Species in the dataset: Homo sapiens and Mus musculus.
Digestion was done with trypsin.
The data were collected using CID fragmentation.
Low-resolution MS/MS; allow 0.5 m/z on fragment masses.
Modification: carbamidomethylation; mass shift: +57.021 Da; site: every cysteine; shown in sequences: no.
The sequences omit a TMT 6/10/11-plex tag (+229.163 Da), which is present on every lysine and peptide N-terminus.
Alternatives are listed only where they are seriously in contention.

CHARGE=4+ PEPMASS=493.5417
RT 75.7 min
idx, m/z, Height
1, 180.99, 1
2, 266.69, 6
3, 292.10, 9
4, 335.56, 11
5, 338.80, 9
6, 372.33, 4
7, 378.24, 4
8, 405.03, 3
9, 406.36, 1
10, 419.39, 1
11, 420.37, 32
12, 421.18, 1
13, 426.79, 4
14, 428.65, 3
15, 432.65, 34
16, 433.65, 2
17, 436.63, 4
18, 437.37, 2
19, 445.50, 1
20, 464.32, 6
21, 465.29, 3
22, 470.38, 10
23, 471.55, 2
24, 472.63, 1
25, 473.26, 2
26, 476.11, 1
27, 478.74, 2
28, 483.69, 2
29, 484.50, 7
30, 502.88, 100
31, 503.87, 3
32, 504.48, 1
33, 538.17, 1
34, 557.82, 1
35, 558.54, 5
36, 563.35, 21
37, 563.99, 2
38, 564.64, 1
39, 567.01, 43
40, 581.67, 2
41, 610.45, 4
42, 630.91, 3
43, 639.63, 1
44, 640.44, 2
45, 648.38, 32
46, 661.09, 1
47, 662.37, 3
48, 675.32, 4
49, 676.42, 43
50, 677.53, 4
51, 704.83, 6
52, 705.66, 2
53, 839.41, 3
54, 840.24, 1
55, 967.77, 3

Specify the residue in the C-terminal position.
Arginine, R.

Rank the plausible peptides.
YAVLYQPLFDKR 99%

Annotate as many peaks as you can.
266.69	y2(2+)
502.88	y6(2+)
335.56	y6(3+)
567.01	y7(2+)
648.38	y8(2+)
432.65	y8(3+)
704.83	y9(2+)
470.38	y9(3+)
464.32	b2
563.35	b3
676.42	b4
338.80	b4(2+)
839.41	b5
420.37	b5(2+)
967.77	b6
484.50	b6(2+)
677.53	b4 M+1
840.24	b5 M+1